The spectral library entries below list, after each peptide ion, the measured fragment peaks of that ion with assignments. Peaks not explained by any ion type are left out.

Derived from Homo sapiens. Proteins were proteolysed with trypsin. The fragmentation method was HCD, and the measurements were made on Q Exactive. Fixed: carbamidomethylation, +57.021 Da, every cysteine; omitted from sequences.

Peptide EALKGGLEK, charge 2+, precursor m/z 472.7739
102.055;154 = a(1)
129.102;999 = y(1)-H2O
130.086;339 = y(1)-NH3
147.112;378 = y(1)
173.092;253 = a(2)
183.076;120 = b(2)-H2O
201.087;286 = b(2)
228.134;81 = int GGL
242.186;90 = int LK
243.134;29 = int LE
258.144;160 = y(2)-H2O
276.155;101 = y(2)
296.160;13 = b(3)-H2O
307.679;41 = y(6)-NH3²⁺
314.170;14 = b(3)
316.192;77 = y(6)²⁺
356.228;106 = int LKGG
357.176;79 = int GGLE
372.733;89 = y(7)²⁺
389.238;25 = y(3)
408.252;117 = y(8)²⁺
446.259;75 = y(4)
463.768;444 = precursor-H2O²⁺
481.275;32 = b(5)-H2O
485.271;160 = y(5)-H2O
503.281;738 = y(5)
538.297;81 = b(6)-H2O
556.308;23 = b(6)
613.364;58 = y(6)-H2O
631.375;457 = y(6)
641.397;34 = a(7)
651.381;77 = b(7)-H2O
669.389;46 = b(7)
726.449;26 = y(7)-H2O
744.459;255 = y(7)
780.422;56 = b(8)-H2O
798.433;38 = b(8)
815.495;47 = y(8)
Conf.: almost certain, 99%

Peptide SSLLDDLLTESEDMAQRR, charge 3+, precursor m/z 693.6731
102.055;35 = imm. E
112.087;12 = imm. R-NH3
147.076;104 = a(2)
157.060;30 = b(2)-H2O
173.128;49 = int SL-CO
175.071;116 = b(2)
175.119;61 = y(1)
199.180;71 = int LL-CO
201.123;42 = int SL
227.175;31 = int LL
229.118;24 = int LD
270.144;377 = b(3)-H2O
288.155;130 = b(3)
331.181;55 = y(5)²⁺
342.202;27 = int LLD
344.145;82 = int LDD
373.243;15 = a(4)
401.239;17 = b(4)
429.233;25 = int SLLD
457.229;51 = int LLDD
496.732;66 = y(8)²⁺
513.286;13 = y(4)-NH3
561.251;24 = y(9)²⁺
611.776;152 = y(10)²⁺
644.329;15 = y(5)-NH3
661.355;127 = y(5)
668.318;197 = y(11)²⁺
715.856;12 = y(12)-H2O²⁺
724.860;283 = y(12)²⁺
759.357;14 = y(6)-NH3
773.862;25 = y(13)-NH3²⁺
776.379;19 = y(6)
782.373;364 = y(13)²⁺
830.883;43 = y(14)-H2O²⁺
831.378;53 = y(14)-NH3²⁺
839.886;999 = y(14)²⁺
896.428;849 = y(15)²⁺
952.971;247 = y(16)²⁺
975.427;41 = y(8)-NH3
992.460;16 = y(8)
996.483;20 = y(17)²⁺
996.989;28 = y(17)²⁺ 13C
1104.471;31 = y(9)-NH3
1205.520;58 = y(10)-NH3
1222.543;15 = y(10)
1318.601;25 = y(11)-NH3
Conf.: almost certain, 99%

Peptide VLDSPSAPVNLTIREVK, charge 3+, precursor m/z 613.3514
102.055;147 = imm. E
129.102;620 = y(1)-H2O
130.086;128 = y(1)-NH3
147.113;255 = y(1)
157.097;70 = int SP-CO
167.081;123 = int SP-H2O
169.133;77 = int PV-CO
185.092;126 = int SP
185.165;929 = a(2)
197.128;103 = int PV
201.123;275 = int LD-CO
203.066;110 = int DS
213.160;373 = b(2)
215.139;76 = int LT
229.118;187 = int LD
238.118;173 = int PSA-H2O
246.181;98 = y(2)
256.129;111 = int PSA
328.186;125 = b(3)
584.855;469 = y(10)²⁺
620.373;158 = y(11)²⁺
663.892;104 = y(12)²⁺
712.415;713 = y(13)²⁺
745.455;114 = y(6)
755.930;267 = y(14)²⁺
804.440;66 = y(15)-H2O²⁺
813.446;322 = y(15)²⁺
858.541;88 = y(7)
972.583;230 = y(8)
1071.658;83 = y(9)
1151.679;65 = y(10)-NH3
1168.702;999 = y(10)
1239.741;100 = y(11)
1326.771;118 = y(12)
Conf.: almost certain, 99%

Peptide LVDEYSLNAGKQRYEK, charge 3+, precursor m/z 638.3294
101.071;66 = imm. Q
129.102;925 = y(1)-H2O
130.086;56 = y(1)-NH3
136.076;166 = imm. Y
147.113;99 = y(1)
185.165;927 = a(2)
186.124;71 = int GK
213.160;223 = b(2)
217.082;60 = int DE-CO
245.077;157 = int DE
310.176;115 = b(3)-H2O
328.186;68 = b(3)
408.140;65 = int DEY
495.171;61 = int DEYS
547.291;63 = y(9)²⁺
595.323;54 = y(4)
603.831;69 = y(10)²⁺
647.349;193 = y(11)²⁺
720.368;64 = y(12)-NH3²⁺
723.380;69 = y(5)
728.879;237 = y(12)²⁺
784.397;54 = y(13)-H2O²⁺
784.894;89 = y(13)-NH3²⁺
793.401;203 = y(13)²⁺
802.401;254 = b(7)-H2O
841.908;97 = y(14)-H2O²⁺
842.403;191 = y(14)-NH3²⁺
850.914;999 = y(14)²⁺
900.448;188 = y(15)²⁺
900.949;229 = y(15)²⁺ 13C
908.493;198 = y(7)
979.532;136 = y(8)
1076.544;48 = y(9)-NH3
1093.574;212 = y(9)
1206.659;76 = y(10)
1293.691;76 = y(11)
Conf.: almost certain, 99%